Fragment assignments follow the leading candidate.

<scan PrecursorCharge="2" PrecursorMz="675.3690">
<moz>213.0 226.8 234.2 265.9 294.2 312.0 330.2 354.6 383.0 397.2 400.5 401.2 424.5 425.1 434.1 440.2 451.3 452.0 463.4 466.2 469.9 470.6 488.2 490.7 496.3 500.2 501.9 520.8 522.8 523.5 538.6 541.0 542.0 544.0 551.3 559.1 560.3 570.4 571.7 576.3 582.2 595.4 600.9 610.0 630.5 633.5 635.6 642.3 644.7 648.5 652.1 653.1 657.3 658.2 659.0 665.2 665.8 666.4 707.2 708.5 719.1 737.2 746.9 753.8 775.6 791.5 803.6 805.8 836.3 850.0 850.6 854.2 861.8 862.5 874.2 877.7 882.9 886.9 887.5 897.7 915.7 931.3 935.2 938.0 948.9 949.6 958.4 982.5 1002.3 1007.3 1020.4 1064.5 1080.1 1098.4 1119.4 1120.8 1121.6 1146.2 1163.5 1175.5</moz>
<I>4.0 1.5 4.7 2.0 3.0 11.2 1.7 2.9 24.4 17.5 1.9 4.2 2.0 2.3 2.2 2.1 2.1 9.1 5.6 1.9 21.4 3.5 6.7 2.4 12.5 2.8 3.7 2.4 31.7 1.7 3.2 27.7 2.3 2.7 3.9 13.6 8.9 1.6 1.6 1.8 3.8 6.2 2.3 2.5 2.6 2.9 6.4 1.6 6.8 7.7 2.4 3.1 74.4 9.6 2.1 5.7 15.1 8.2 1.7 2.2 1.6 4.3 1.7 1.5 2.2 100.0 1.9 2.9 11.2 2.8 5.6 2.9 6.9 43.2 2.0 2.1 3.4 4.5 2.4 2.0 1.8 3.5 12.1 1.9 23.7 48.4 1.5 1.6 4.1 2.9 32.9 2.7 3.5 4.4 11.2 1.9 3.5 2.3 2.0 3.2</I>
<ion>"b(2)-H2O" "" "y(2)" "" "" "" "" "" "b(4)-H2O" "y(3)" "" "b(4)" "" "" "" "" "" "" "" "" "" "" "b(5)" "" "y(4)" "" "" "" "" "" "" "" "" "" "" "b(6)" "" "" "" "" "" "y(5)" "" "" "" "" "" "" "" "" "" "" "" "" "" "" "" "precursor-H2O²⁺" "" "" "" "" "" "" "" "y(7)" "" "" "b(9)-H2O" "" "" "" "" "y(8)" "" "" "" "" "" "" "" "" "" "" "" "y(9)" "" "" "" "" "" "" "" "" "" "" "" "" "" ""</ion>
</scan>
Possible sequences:
* ETVASAPVVVYSK [confident, 99%]
Modifications: none
Elemental formula: C61H100N14O20
Matched intensity: 38%
Bonds covered: 7 of 12
Protein's organism: Oryza sativa
Observed mass: 1348.723 Da
Order not fixed by the main ion series: E1-A4, P7-V8, S12-K13

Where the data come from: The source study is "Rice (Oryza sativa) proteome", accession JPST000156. The sample is from Oryza sativa. Sample conditions: material: undifferentiated cultured cells; extract: tryptic digest; fraction: SCX fraction 2. Digestion protease: trypsin. Which instrument? LTQ Orbitrap. Expect fragment mass errors of up to 0.5 m/z.